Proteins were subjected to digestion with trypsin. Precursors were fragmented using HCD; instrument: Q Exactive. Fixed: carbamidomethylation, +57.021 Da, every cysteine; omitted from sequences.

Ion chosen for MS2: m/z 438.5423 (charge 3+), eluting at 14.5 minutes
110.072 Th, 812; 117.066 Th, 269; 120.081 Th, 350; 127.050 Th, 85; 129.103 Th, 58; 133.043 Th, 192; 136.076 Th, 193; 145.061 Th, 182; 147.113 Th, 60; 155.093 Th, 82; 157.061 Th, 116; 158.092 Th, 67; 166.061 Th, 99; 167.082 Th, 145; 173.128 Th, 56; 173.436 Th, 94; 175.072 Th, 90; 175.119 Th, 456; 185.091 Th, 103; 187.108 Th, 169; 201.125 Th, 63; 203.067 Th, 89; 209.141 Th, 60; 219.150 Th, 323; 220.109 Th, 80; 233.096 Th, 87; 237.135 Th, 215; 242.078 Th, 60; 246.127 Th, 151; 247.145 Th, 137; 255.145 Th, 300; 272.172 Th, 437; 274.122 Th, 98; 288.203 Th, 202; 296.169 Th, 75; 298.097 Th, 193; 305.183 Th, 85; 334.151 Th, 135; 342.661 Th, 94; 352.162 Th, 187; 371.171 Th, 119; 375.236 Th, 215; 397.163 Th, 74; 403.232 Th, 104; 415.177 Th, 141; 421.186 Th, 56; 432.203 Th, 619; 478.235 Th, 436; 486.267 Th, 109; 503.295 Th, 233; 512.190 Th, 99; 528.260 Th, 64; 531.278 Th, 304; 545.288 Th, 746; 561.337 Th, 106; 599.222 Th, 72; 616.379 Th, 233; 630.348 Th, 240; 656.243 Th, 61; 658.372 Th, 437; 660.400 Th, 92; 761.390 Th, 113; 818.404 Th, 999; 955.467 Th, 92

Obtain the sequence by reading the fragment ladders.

With m/z 438.5423 and charge 3+, the precursor has a neutral mass of 1312.605 Da.

y ions: C-terminus first, starting mass water plus a proton (19.018):
y1 175.119: +156.101 = R
y2 272.172: +97.053 = P
y3 432.203: +160.031 = C(+57.02)
y4 545.288: +113.085 = L/I
y5 658.372: +113.084 = L/I
y6 818.404: +160.032 = C(+57.02)
y7 955.467: +137.063 = H
From the last y ion to the intact peptide (MH+): 358.15 = a gap (residues unknown)

b series | from N-terminus | start H+ (1.007):
b2 145.061: +144.054 = a gap consistent with G + S
b? 656.243: +511.182 = a gap (residues unknown)

The complement of y 955.467 lies 214.09 from b 145.061: a gap consistent with D + V

What the steps support is (144.054 Da)(214.09 Da)HCLLCPR; they leave the rest open. L = Leu or Ile.

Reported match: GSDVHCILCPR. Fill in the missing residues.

Gap 144.054 -> GS (144.053)
Gap 214.09 -> DV (214.095)
Total: 1312.602 Da calculated, 1312.605 Da from the precursor.

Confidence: near certain, 99%
Peaks accounted for:
mz,ion
110.072,immonium H
117.066,a2
127.050,b2-H2O
133.043,immonium C(cam)
145.061,b2
158.092,y1-NH3
175.072,int. SD-CO
175.119,y1
203.067,int. SD
209.141,int. VH-CO
237.135,int. VH
242.078,b3-H2O
246.127,int. CI-CO
255.145,y2-NH3
272.172,y2
274.122,int. CI
298.097,int. HC
352.162,int. DVH
397.163,int. VHC
415.177,y3-NH3
432.203,y3
478.235,y7^2
512.190,int. DVHC
528.260,y4-NH3
545.288,y4
656.243,b6
658.372,y5
818.404,y6
955.467,y7